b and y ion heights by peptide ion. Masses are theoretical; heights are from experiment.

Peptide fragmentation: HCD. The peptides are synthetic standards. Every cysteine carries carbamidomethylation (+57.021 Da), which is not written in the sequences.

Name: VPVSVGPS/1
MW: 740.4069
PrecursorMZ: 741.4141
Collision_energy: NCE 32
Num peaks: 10
197.128 81 b2
203.103 55 y2
260.124 74 y3
296.197 33 b3
359.193 14 y4
383.229 100 b4
446.225 25 y5
482.297 35 b5
539.319 38 b6
642.346 30 y7

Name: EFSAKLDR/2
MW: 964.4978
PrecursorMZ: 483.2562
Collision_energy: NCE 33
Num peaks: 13
175.119 54 y1
266.166 9 y4++
277.118 10 b2
290.146 15 y2
301.685 10 y5++
345.201 36 y6++
364.150 4 b3
403.230 50 y3
418.735 24 y7++
531.325 47 y4
602.362 36 y5
689.394 100 y6
836.462 5 y7

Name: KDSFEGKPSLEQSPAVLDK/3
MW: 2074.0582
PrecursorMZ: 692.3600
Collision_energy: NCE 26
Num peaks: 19
147.113 25 y1
244.129 25 b2
262.140 50 y2
375.224 25 y3
609.804 25 b11++
642.346 50 y12++
642.382 25 y6
717.349 25 b13++
729.414 50 y7
734.904 25 y14++
792.389 50 b7
801.394 25 b15++
850.928 50 b16++
857.473 50 y8
916.475 75 y17++
964.984 50 b18++
973.989 100 y18++
986.515 25 y9
1283.684 25 y12

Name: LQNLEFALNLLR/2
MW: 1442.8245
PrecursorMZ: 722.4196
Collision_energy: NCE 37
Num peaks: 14
175.119 36 y1
242.150 76 b2
288.203 7 y2
356.193 41 b3
401.287 8 y3
469.277 5 b4
515.330 15 y4
628.414 26 y5
699.451 44 y6
846.520 97 y7
975.562 85 y8
1088.646 33 y9
1202.689 100 y10
1330.748 2 y11

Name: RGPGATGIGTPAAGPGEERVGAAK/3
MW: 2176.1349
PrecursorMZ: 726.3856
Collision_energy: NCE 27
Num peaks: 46
147.113 11 y1
218.150 6 y2
289.187 2 y3
301.193 3 y6++
346.208 3 y4
355.701 4 b8++
365.714 2 y7++
384.212 7 b9++
434.735 19 b10++
439.241 2 b5
445.277 2 y5
483.262 8 b11++
507.272 47 y10++
518.780 20 b12++
535.783 49 y11++
540.289 3 b6
554.299 12 b13++
571.302 25 y12++
582.810 9 b14++
597.310 10 b7
601.378 3 y6
631.336 1 b15++
655.347 100 y14++
705.870 4 y15++
710.394 17 b8
724.368 2 b17++
730.421 6 y7
734.381 4 y16++
767.416 17 b9
819.434 2 y18++
859.463 3 y8
866.940 4 b19++
868.464 77 b10
916.485 8 y9
944.985 3 b21++
980.503 11 b22++
1011.024 2 y23++
1013.537 37 y10
1016.022 17 b23++
1036.553 10 b12
1070.559 40 y11
1107.591 19 b13
1141.596 15 y12
1164.612 16 b14
1212.633 7 y13
1309.686 15 y14

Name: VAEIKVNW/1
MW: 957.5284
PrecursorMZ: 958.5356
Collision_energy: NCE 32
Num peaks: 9
171.113 28 b2
300.155 100 b3
319.140 8 y2
413.239 33 b4
541.334 18 b5
546.303 27 y4
640.403 61 b6
659.388 9 y5
754.446 18 b7

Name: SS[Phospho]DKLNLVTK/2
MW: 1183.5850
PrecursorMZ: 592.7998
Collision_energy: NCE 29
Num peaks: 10
147.113 37 y1
248.160 87 y2
347.229 19 y3
408.271 19 y7++
460.313 10 y4
465.785 8 y8++
574.356 44 y5
687.440 100 y6
815.535 13 y7
930.562 7 y8

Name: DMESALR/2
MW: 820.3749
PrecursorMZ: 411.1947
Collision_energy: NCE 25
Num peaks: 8
175.119 7 y1
247.075 22 b2
288.203 4 y2
353.681 3 y6++
359.240 8 y3
376.117 4 b3
446.272 52 y4
575.315 100 y5

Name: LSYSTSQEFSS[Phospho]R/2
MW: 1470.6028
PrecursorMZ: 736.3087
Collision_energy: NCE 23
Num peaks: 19
175.119 13 y1
201.123 22 b2
342.117 7 y2
364.187 13 b3
429.149 13 y3
451.219 18 b4
552.266 7 b5
576.218 25 y4
636.251 100 y10++
679.767 26 y11++
705.260 24 y5
767.357 12 b7
833.319 12 y6
896.400 8 b8
920.351 62 y7
1021.399 52 y8
1043.468 14 b9
1108.431 67 y9
1271.494 27 y10